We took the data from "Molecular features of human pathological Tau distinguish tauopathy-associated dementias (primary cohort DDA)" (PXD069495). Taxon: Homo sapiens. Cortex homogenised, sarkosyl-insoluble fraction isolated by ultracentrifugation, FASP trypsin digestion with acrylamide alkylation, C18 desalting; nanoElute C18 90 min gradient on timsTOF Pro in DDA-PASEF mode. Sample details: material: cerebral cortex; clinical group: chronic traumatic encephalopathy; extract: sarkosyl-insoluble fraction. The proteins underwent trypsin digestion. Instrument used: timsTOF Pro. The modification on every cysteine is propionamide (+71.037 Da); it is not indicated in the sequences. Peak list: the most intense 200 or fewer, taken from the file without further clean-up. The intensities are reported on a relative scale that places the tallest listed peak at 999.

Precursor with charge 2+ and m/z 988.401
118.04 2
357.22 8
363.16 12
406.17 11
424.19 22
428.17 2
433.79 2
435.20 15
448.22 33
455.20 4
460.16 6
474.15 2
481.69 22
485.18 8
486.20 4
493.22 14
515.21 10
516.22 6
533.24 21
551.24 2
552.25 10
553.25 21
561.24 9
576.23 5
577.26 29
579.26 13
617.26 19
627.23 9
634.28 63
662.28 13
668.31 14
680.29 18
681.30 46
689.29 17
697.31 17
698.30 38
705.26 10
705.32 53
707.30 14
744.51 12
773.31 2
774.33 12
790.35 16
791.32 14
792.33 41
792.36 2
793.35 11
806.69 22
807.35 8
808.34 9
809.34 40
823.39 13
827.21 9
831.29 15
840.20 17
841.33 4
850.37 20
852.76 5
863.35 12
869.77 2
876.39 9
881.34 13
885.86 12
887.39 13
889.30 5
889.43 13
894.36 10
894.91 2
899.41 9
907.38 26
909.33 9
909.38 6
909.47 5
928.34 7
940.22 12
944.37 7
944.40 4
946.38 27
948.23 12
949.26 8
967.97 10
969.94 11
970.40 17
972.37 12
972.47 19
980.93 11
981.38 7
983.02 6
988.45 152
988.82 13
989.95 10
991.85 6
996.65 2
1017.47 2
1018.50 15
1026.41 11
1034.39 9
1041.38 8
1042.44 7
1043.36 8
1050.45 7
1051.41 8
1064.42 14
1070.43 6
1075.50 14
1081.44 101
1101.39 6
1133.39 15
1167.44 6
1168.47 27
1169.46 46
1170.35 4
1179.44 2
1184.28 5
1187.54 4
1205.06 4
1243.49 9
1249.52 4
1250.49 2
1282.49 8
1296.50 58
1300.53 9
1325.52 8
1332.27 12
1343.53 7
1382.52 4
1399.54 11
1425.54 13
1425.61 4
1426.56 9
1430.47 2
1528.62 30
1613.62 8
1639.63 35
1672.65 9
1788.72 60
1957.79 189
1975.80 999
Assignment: TSFSQEQSCDSAGEGSER (very high, 99%)
Monoisotopic mass: 1974.7861 Da
Matched intensity: 51%
Cleavages seen: 12 of 17
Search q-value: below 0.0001
Protein: Rho GTPase-activating protein 12 (ARHGAP12, Q8IWW6)
Protein positions: 191-208
Organism: Homo sapiens
Observed mass: 1974.787 Da
Stretches of unproven order: T1-S2, F3-Q5, G15-S16, E17-R18
Peak assignments:
- 448.22: y4
- 533.24: b5-H2O
- 551.24: b5
- 577.26: y5
- 617.26: y6-NH3
- 634.28: y6
- 662.28: b6-H2O
- 680.29: b6
- 705.32: y7
- 774.33: y8-H2O
- 790.35: b7-H2O
- 791.32: b7-NH3
- 792.36: y8
- 808.34: b7
- 885.86: y16-NH3²⁺
- 894.36: y16²⁺
- 907.38: y9
- 1051.41: b9-H2O
- 1064.42: y10-NH3
- 1081.44: y10
- 1167.44: b10-NH3
- 1168.47: y11
- 1296.50: y12
- 1325.52: b12-NH3
- 1382.52: b13-NH3
- 1399.54: b13
- 1425.54: y13
- 1426.56: y13 isotope
- 1528.62: b14
- 1672.65: b16
- 1975.80: prec